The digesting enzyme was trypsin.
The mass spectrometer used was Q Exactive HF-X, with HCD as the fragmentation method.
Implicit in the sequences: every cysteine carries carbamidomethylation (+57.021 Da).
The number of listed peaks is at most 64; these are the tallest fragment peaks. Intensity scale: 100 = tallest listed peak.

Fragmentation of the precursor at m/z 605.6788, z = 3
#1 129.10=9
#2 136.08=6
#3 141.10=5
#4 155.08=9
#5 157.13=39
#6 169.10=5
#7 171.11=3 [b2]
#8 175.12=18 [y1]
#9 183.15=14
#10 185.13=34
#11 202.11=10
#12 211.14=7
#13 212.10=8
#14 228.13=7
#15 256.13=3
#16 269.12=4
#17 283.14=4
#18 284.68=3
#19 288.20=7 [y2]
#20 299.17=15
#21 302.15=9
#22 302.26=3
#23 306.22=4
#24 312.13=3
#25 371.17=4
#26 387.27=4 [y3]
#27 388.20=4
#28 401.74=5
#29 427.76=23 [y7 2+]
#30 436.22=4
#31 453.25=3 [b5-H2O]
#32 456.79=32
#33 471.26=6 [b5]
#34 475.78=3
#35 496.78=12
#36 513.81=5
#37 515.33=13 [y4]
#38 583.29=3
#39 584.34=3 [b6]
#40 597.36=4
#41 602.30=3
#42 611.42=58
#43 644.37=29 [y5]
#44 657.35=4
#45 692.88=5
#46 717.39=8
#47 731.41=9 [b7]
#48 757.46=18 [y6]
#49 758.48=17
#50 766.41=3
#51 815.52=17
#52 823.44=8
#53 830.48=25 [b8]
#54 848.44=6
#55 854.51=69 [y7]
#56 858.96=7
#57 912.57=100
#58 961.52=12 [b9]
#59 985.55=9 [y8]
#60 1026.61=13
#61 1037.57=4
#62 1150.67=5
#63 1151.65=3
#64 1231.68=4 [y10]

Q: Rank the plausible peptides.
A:
1. IGDGKIFVMPLEQVIR (99%)
Probably mixed in: ALNPGFPILLR (2+), giving b2 = 185.13, b3 = 299.17, y5 = 611.42, y7 = 815.52, y8 = 912.57, y9 = 1026.61